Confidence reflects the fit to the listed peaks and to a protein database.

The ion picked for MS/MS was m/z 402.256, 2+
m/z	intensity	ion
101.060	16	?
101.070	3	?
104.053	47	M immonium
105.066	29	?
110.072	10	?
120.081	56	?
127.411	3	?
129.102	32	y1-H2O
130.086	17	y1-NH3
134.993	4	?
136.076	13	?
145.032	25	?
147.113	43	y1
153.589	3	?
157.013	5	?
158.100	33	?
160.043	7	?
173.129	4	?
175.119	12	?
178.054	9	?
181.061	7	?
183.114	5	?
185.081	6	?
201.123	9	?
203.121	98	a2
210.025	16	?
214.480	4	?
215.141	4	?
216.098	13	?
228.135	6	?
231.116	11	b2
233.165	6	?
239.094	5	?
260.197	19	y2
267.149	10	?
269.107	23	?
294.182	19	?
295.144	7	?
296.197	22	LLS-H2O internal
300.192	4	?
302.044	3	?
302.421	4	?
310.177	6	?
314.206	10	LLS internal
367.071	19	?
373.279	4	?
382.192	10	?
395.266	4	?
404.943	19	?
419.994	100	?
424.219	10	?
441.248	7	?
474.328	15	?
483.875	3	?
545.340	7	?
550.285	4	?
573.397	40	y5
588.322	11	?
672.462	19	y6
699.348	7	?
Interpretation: MVLLSLK 0.85; another sequence or form 0.15
Monoisotopic mass: 802.4986 Da
Share of listed intensity explained: 37%
Bonds covered: 4 of 6
From protein: Protein FAM135B (FAM135B, Q49AJ0)
Organism: Homo sapiens
Neutral mass: 802.497 Da

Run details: The enzyme used for digestion was trypsin. Acquisition instrument: Orbitrap Fusion. The software merged each recognised isotope cluster into one peak at charge 1.